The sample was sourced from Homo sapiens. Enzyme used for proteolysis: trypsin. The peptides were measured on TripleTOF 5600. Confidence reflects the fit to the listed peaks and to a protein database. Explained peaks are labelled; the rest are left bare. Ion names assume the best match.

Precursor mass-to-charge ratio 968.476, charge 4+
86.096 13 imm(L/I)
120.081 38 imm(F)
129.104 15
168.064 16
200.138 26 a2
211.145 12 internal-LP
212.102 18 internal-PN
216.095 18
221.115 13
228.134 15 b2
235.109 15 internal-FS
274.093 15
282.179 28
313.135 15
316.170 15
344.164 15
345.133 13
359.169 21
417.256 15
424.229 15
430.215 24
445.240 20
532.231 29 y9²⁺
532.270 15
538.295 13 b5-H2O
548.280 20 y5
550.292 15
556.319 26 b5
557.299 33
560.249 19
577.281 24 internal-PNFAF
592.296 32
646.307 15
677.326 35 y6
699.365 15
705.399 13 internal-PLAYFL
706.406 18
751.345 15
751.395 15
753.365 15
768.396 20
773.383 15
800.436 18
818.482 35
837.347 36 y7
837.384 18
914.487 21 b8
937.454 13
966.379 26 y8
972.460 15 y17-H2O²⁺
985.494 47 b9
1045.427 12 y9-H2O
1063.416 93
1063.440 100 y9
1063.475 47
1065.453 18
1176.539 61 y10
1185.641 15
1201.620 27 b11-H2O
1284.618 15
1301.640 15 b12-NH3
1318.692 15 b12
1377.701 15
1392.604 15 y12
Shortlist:
1. NLSQLPNFAFSVPLAYFLLSQQTDLPEC(cam)EQSSAR (confidence 0.90)
Molecular formula: C173H264N44O55S
Monoisotopic mass: 3869.8934 Da
Matched intensity: 47%
Backbone bonds with an ion: 12 of 33
Source protein: Ribosome quality control complex subunit TCF25 (TCF25, Q9BQ70)
Taxon: Homo sapiens
Order not shown by the fragments: N1-L2, S3-L5, P6-F8, F10-V12, P13-Q22, T23-D24, Q30-R34